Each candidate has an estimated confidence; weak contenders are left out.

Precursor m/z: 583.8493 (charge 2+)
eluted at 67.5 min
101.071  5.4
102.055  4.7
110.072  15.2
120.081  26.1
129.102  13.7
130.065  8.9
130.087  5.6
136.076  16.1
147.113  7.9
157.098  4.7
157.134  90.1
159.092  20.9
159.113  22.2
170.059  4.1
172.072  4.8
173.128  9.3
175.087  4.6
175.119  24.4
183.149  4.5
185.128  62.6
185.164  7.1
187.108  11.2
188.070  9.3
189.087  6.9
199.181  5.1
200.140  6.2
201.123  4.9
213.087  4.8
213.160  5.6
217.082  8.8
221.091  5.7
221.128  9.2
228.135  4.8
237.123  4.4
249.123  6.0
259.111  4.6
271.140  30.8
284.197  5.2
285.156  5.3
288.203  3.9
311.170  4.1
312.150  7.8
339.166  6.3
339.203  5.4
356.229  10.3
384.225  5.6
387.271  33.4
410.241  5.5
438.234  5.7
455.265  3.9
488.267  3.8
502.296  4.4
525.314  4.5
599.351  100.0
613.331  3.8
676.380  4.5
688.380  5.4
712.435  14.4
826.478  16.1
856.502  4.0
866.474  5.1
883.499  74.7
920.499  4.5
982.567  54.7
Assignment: AIVGNIPDVLR - almost certain, 99%
Mods: none
Formula: C52H91N15O15
Matched intensity: 66%
Neutral mass: 1165.684 Da
Labelled peaks: internal VG-CO 129.102 | internal VG 157.098 | a2+ 157.134 | internal GN 172.072 | y1+ 175.119 | b2+ 185.128 | internal IV-CO 185.164 | internal NI-CO 200.140 | internal PD 213.087 | internal IV 213.160 | internal NI 228.135 | internal VGN 271.140 | b3+ 284.197 | internal GNI 285.156 | y2+ 288.203 | internal IVGN 384.225 | y3+ 387.271 | b5-NH3+ 438.234 | b5+ 455.265 | y4+ 502.296 | y5+ 599.351 | y6+ 712.435 | y7+ 826.478 | y8-NH3+ 866.474 | y8+ 883.499 | y9+ 982.567

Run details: Organism: Drosophila melanogaster. The peptides result from digestion with trypsin. Data were collected with HCD fragmentation on Q Exactive.